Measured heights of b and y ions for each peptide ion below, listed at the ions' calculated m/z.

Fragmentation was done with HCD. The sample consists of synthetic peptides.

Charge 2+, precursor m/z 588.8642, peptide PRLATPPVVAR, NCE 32
175.119 -> 100 = y(1); 246.156 -> 5 = y(2); 254.161 -> 54 = b(2); 318.695 -> 19 = b(6)²⁺; 345.224 -> 2 = y(3); 367.221 -> 19 = b(7)²⁺; 416.756 -> 10 = b(8)²⁺; 438.282 -> 3 = b(4); 466.290 -> 9 = b(9)²⁺; 501.808 -> 3 = b(10)²⁺;
539.330 -> 17 = b(5); 540.338 -> 20 = y(10)²⁺; 541.346 -> 3 = y(5); 638.398 -> 58 = y(6); 739.446 -> 21 = y(7); 810.483 -> 27 = y(8); 832.504 -> 31 = b(8); 923.567 -> 75 = y(9); 931.572 -> 17 = b(9)

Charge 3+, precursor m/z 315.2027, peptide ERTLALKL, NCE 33
132.102 -> 15 = y(1); 260.197 -> 100 = y(2); 286.151 -> 53 = b(2); 373.281 -> 14 = y(3); 387.199 -> 50 = b(3); 444.318 -> 13 = y(4); 500.283 -> 21 = b(4)

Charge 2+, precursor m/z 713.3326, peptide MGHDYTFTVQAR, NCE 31
175.119 -> 12 = y(1); 246.156 -> 7 = y(2); 326.128 -> 34 = b(3); 374.215 -> 9 = y(3); 441.155 -> 37 = b(4); 473.283 -> 10 = y(4); 574.331 -> 20 = y(5); 604.218 -> 12 = b(5); 619.302 -> 71 = y(10)²⁺; 647.812 -> 23 = y(11)²⁺;
705.266 -> 6 = b(6); 721.399 -> 39 = y(6); 822.447 -> 60 = y(7); 852.334 -> 3 = b(7); 953.382 -> 2 = b(8); 985.510 -> 88 = y(8); 1100.537 -> 100 = y(9); 1237.596 -> 2 = y(10); 1294.617 -> 3 = y(11)

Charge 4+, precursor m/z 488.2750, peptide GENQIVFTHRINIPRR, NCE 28
175.119 -> 7 = y(1); 187.071 -> 30 = b(2); 214.640 -> 1 = y(3)²⁺; 271.182 -> 1 = y(4)²⁺; 301.114 -> 5 = b(3); 308.867 -> 1 = y(7)³⁺; 328.204 -> 1 = y(5)²⁺; 354.553 -> 1 = y(8)³⁺; 384.746 -> 1 = y(6)²⁺; 388.235 -> 7 = y(9)³⁺;
428.273 -> 2 = y(3); 429.173 -> 4 = b(4); 437.258 -> 35 = y(10)³⁺; 462.796 -> 1 = y(7)²⁺; 470.281 -> 100 = y(11)³⁺; 507.976 -> 66 = y(12)³⁺; 531.326 -> 2 = y(8)²⁺; 542.257 -> 1 = b(5); 550.662 -> 17 = y(13)³⁺; 581.849 -> 3 = y(9)²⁺;
588.676 -> 44 = y(14)³⁺; 592.660 -> 2 = b(15)³⁺; 655.384 -> 8 = y(10)²⁺; 655.400 -> 8 = y(5); 704.918 -> 8 = y(11)²⁺; 761.460 -> 5 = y(12)²⁺

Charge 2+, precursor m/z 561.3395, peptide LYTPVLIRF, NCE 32
166.086 -> 1 = y(1); 277.155 -> 36 = b(2); 322.187 -> 4 = y(2); 324.216 -> 1 = y(5)²⁺; 372.742 -> 32 = y(6)²⁺; 378.202 -> 10 = b(3); 423.266 -> 9 = y(7)²⁺; 435.271 -> 9 = y(3); 478.800 -> 1 = b(8)²⁺; 548.355 -> 26 = y(4);
647.424 -> 22 = y(5); 744.477 -> 100 = y(6); 845.524 -> 49 = y(7); 956.593 -> 1 = b(8); 1008.588 -> 7 = y(8)

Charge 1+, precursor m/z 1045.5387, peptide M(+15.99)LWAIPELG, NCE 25
189.123 -> 1 = y(2); 261.127 -> 9 = b(2); 318.166 -> 1 = y(3); 415.219 -> 38 = y(4); 447.206 -> 21 = b(3); 518.243 -> 100 = b(4); 528.303 -> 9 = y(5); 599.340 -> 1 = y(6); 631.327 -> 94 = b(5); 728.380 -> 2 = b(6);
785.419 -> 2 = y(7); 857.423 -> 6 = b(7); 970.507 -> 9 = b(8)

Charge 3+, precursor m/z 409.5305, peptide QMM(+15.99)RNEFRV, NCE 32
118.086 -> 44 = y(1); 211.132 -> 4 = y(3)²⁺; 274.187 -> 49 = y(2); 410.725 -> 56 = y(6)²⁺; 421.256 -> 100 = y(3); 484.243 -> 30 = y(7)²⁺; 549.763 -> 13 = y(8)²⁺; 550.298 -> 36 = y(4); 664.341 -> 27 = y(5)

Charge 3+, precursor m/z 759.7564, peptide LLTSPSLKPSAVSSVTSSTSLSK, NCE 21
147.113 -> 2 = y(1); 227.175 -> 36 = b(2); 234.145 -> 7 = y(2); 328.223 -> 12 = b(3); 347.229 -> 3 = y(3); 405.714 -> 3 = y(8)²⁺; 415.255 -> 11 = b(4); 434.261 -> 5 = y(4); 455.248 -> 4 = y(9)²⁺; 498.764 -> 2 = y(10)²⁺;
512.308 -> 1 = b(5); 535.309 -> 6 = y(5); 542.280 -> 9 = y(11)²⁺; 548.324 -> 4 = b(11)²⁺; 591.814 -> 3 = y(12)²⁺; 597.858 -> 14 = b(12)²⁺; 599.340 -> 1 = b(6); 622.341 -> 16 = y(6); 641.374 -> 10 = b(13)²⁺; 684.890 -> 9 = b(14)²⁺;
709.373 -> 36 = y(7); 712.424 -> 8 = b(7); 719.375 -> 4 = y(15)²⁺; 734.424 -> 8 = b(15)²⁺; 783.423 -> 3 = y(16)²⁺; 784.948 -> 14 = b(16)²⁺; 810.420 -> 100 = y(8); 828.464 -> 2 = b(17)²⁺; 840.519 -> 3 = b(8); 883.481 -> 2 = y(18)²⁺;
909.489 -> 17 = y(9); 932.007 -> 47 = y(19)²⁺; 975.523 -> 21 = y(20)²⁺; 996.521 -> 17 = y(10); 1026.047 -> 62 = y(21)²⁺; 1082.589 -> 2 = y(22)²⁺; 1083.553 -> 21 = y(11); 1095.641 -> 7 = b(11); 1182.621 -> 2 = y(12); 1194.709 -> 9 = b(12);
1281.741 -> 2 = b(13); 1368.773 -> 2 = b(14); 1437.743 -> 2 = y(15); 1467.842 -> 1 = b(15)